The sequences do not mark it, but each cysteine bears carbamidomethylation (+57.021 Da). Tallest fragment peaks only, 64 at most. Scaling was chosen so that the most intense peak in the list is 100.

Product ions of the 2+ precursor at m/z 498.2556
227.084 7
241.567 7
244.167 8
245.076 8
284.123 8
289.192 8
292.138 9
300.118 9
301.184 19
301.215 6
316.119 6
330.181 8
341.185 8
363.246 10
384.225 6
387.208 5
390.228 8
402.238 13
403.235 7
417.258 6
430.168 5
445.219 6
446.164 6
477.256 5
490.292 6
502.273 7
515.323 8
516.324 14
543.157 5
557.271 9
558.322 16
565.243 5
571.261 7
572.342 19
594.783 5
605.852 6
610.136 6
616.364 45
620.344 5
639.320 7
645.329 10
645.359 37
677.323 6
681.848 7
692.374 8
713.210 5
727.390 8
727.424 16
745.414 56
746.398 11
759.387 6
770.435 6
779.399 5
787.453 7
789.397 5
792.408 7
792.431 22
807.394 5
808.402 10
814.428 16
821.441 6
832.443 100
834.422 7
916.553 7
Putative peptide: YSETITGPK
Confidence: 0.99
Mass error: -0.5 ppm | From protein: Dihydroxy-acid dehydratase, mitochondrial (SPAC17G8.06c, Q10318) | Residues: 40-48 | Precursor neutral mass: 994.497 Da
Marked peaks:
  244.167 y2
  301.184 y3
  384.225 y4-H2O
  402.238 y4
  515.323 y5
  616.364 y6
  677.323 b6-H2O
  727.390 y7-H2O
  745.414 y7
  814.428 y8-H2O
  832.443 y8

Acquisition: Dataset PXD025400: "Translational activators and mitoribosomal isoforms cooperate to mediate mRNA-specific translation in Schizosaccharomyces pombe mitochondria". Origin (species): Schizosaccharomyces pombe 927. Conditions of this sample: material: mitochondria; extract: anti-cMyc immunoprecipitate. Protein digestion was performed with trypsin. The mass spectrometer used for acquisition was timsTOF Pro.